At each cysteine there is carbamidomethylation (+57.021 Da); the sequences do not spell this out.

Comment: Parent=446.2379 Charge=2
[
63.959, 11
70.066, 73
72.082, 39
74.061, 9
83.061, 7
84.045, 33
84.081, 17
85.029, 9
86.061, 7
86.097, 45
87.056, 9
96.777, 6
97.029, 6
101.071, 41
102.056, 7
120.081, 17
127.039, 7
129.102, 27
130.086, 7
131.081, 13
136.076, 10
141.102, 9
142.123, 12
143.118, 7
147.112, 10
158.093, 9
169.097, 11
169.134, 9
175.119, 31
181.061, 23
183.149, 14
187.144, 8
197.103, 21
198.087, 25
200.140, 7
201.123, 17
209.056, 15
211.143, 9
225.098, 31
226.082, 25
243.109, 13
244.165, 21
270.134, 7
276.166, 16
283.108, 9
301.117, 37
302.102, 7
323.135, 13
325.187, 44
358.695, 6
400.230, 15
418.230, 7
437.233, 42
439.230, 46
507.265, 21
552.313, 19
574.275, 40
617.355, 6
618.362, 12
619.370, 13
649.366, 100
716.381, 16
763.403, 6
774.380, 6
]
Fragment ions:
imm. P	70.066
imm. T	74.061
imm. Q-NH3	84.045
imm. L/I	86.097
imm. N	87.056
a1	101.071
imm. Y	136.076
y1-NH3	158.093
y1	175.119
int PL-CO	183.149
int PL	211.143
b2-H2O	225.098
b2-NH3	226.082
b2	243.109
y2	276.166
b3-NH3	323.135
y5++	325.187
p-H2O++	437.233
y3	439.230
y4	552.313
y5	649.366
y6	763.403
Top candidate: QNPLYTR (prob. 0.99)
Mods: none; Calculated mass: 890.4610 Da; Precursor error: +0.3 ppm

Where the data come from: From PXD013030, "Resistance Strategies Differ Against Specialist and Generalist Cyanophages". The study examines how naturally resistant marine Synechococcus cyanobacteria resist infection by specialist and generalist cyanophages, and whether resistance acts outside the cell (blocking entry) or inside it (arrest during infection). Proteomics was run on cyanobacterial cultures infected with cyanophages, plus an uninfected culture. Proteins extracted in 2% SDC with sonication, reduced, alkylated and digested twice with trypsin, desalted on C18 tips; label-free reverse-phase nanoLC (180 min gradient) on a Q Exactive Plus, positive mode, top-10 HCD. Conditions of this sample: organism: Synechococcus; treatment: cyanophage infection. Enzyme used for proteolysis: trypsin. Method used for fragmentation: HCD.